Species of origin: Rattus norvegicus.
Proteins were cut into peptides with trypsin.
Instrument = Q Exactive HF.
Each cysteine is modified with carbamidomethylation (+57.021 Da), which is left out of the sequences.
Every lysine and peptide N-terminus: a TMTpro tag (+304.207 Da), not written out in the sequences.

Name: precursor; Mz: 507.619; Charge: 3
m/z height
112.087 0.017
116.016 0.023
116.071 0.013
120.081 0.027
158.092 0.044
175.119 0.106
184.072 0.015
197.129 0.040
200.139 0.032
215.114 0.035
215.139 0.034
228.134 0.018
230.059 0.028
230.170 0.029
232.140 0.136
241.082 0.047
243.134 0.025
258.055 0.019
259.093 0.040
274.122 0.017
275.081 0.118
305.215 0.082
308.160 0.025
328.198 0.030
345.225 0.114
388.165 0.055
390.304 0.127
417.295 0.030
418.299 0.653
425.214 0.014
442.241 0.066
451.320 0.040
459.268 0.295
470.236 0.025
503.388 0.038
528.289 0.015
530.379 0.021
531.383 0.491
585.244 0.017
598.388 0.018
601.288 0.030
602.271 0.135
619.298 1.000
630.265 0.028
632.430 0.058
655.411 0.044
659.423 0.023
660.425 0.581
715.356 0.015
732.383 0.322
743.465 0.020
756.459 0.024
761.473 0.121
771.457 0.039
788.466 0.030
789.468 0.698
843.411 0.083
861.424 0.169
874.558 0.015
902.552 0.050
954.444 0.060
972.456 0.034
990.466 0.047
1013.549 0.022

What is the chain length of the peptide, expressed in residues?
Residues: 10.

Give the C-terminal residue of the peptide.
The residue is arginine (R).

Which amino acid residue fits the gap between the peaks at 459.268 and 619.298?
The interval measures 160.030 and matches cysteine (C) with carbamidomethylation, residue mass 160.031.

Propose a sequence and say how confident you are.
LLEEICNLGR (prob. 0.99)

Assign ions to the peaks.
y1 175.119; y2 232.140; y3 345.225; y4 459.268; y5 619.298; y6 732.383; y7 861.424; y8 990.466; b1 418.299; b2 531.383; b3 660.425; b4 789.468; b5 902.552; y1-NH3 158.092; y2-NH3 215.114; y3-NH3 328.198; y4-NH3 442.241; y5-NH3 602.271; y6-NH3 715.356; y7-H2O 843.411; y8-H2O 972.456; b4-H2O 771.457; a1 390.304; a2 503.388; a3 632.430; a4 761.473; a5 874.558; int. NL-CO 200.139; int. LE-CO 215.139; int. NL 228.134; int. EE-H2O 241.082; int. LE 243.134; int. EE 259.093; int. IC 274.122; int. CN 275.081; int. ICN 388.165; immonium R-NH3 112.087; intact tag 305.215

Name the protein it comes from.
E3 ubiquitin-protein ligase HUWE1 (Huwe1, P51593), residues 760 to 769 (not unique: other genes encoding it, 1).